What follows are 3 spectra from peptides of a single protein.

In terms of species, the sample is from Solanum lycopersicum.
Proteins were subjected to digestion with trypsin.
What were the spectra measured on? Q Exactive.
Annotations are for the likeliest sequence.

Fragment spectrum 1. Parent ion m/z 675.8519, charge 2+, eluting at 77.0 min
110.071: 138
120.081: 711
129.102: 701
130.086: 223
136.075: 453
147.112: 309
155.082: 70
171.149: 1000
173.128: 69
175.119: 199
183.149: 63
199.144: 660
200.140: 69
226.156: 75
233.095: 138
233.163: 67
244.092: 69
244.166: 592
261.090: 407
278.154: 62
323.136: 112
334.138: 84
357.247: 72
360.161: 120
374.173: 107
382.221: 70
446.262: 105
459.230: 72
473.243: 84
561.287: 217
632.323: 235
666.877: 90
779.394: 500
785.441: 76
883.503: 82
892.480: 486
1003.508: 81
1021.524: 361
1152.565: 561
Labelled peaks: y1 +K (147.11), y2 +P (244.17), y4 +TT (446.26), y5 +D (561.29), y6 +A (632.32), y7 +F (779.39), y8 +L (892.48), y9 +E (1021.52), y10 +M (1152.57), b2 +VV (199.14), b4 +ME (459.23), y1-H2O (129.10), y1-NH3 (130.09), y2-H2O (226.16), y9-H2O (1003.51), a2 (171.15), ME-CO internal (233.10), ME internal (261.09), FAD internal (334.14), VME internal (360.16), MEL internal (374.17), VMEL internal (473.24), Imm-F (120.08)
First choice: VVMELFADTTPK
Confidence in the match: near certain

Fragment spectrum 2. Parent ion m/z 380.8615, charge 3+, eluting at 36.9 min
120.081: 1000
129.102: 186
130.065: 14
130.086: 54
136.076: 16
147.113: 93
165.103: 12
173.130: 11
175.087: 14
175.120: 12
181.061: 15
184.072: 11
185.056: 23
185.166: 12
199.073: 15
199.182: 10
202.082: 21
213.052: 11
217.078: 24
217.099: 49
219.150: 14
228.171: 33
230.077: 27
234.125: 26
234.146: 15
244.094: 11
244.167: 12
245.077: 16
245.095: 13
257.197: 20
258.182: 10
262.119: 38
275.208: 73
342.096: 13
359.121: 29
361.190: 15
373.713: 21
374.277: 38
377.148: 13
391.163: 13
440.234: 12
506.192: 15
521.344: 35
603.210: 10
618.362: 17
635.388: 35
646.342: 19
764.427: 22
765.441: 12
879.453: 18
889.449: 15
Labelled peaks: y1 +K (147.11), y2 +K (275.21), y3 +V (374.28), y4 +F (521.34), y5 +N (635.39), y6 +E (764.43), y7 +D (879.45), y7 2+ (440.23), b2 +FN (262.12), b3 +D (377.15), b4 +E (506.19), y1-H2O (129.10), y1-NH3 (130.09), y2-H2O (257.20), y2-NH3 (258.18), y5-NH3 (618.36), y6-H2O 2+ (373.71), b2-NH3 (245.10), b5-NH3 (603.21), a2 (234.13), ND-CO internal (202.08), VK internal (228.17), ND internal (230.08), EN internal (244.09), DE internal (245.08), NDE internal (359.12), NFV internal (361.19), ENF internal (391.16), Imm-F (120.08)
First choice: FNDENFVKK
Confidence in the match: near certain

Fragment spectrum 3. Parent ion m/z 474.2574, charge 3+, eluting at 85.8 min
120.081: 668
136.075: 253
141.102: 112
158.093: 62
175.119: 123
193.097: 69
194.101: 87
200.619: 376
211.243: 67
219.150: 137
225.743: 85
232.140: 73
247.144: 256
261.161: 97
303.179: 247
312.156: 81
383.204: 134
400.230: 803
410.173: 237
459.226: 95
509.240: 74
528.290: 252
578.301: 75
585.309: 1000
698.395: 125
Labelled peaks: y1 +R (175.12), y2 +G (232.14), y3 +A (303.18), y4 +P (400.23), y4 2+ (200.62), y6 +GA (528.29), y7 +G (585.31), y8 +I (698.40), b2 +VF (247.14), b4 +FD (509.24), y1-NH3 (158.09), y4-NH3 (383.20), a2 (219.15), FFD internal (410.17), Imm-F (120.08)
First choice: VFFDLTIGGAPAGR
Confidence in the match: near certain

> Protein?
Peptidyl-prolyl cis-trans isomerase (CYP, P21568).

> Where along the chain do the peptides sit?
VFFDLTIGGAPAGR (6-19), VVMELFADTTPK (20-31), FNDENFVKK (90-98).

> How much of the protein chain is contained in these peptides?
20% coverage, from 35 of 171 residues.